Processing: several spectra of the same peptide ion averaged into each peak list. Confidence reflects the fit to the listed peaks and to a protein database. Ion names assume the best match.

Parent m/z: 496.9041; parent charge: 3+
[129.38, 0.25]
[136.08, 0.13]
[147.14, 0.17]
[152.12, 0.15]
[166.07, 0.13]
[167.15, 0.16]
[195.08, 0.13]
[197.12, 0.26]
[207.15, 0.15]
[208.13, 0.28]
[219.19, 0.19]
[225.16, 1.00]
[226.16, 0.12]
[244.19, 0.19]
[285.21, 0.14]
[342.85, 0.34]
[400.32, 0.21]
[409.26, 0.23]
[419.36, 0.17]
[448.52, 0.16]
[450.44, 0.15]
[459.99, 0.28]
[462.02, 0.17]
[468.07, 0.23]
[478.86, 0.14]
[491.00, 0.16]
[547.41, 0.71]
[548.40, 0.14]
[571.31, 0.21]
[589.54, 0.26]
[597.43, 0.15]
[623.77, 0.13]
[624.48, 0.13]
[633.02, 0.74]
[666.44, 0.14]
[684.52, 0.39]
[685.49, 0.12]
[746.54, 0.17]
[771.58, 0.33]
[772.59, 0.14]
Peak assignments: {"225.16": "b2+", "633.02": "y11++", "547.41": "y4+", "684.52": "y5+", "342.85": "y5++", "771.58": "y6+", "459.99": "y7++", "589.54": "y10++", "197.12": "a2+", "400.32": "y3+", "571.31": "b6+", "244.19": "y2+", "147.14": "y1+", "491.00": "p-H2O+++", "207.15": "b2-H2O+", "548.40": "y4+ iso1", "666.44": "y5-H2O+", "772.59": "y6+ iso1", "685.49": "y5+ iso1"}
Best hit: SHSGSDFSHFRPK
Certainty: 99%
Not ruled out: none found
Mods: none | Formula: C65H93N21O20 | Monoisotopic mass: 1487.6906 Da | Share of listed intensity explained: 63% | Residues the ladder does not order: S1-H2, G4-D6

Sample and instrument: In terms of species, the sample is from Zea mays. The method of fragmentation was HCD. MS2 resolution: low (0.5 m/z tolerance).